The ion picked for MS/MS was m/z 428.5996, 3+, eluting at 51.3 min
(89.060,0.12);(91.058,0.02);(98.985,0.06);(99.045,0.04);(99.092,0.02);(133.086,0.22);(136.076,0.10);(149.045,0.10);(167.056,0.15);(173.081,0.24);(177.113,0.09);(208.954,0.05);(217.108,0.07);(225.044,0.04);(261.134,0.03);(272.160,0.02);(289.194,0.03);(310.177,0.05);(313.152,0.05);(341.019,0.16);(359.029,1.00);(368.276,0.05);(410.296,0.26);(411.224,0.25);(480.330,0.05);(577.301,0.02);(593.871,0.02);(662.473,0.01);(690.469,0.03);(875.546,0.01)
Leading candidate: PLRIPLQGVYK (prob. 0.90)
Mods: none
Formula: C61H102N16O14
Bonds covered: 6 of 10
Matched peaks:
mz,ion
310.177,y(2)
593.871,y(10)^2
480.330,b(4)
289.194,b(5)^2
690.469,b(6)
875.546,b(8)
577.301,y(5)-NH3
662.473,a(6)
136.076,imm Y

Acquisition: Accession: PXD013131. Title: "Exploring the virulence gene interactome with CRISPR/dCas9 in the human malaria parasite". The biological source of the sample is Plasmodium falciparum 3D7. Protease: trypsin. For these measurements the instrument was Q Exactive HF-X and fragmentation was done by HCD.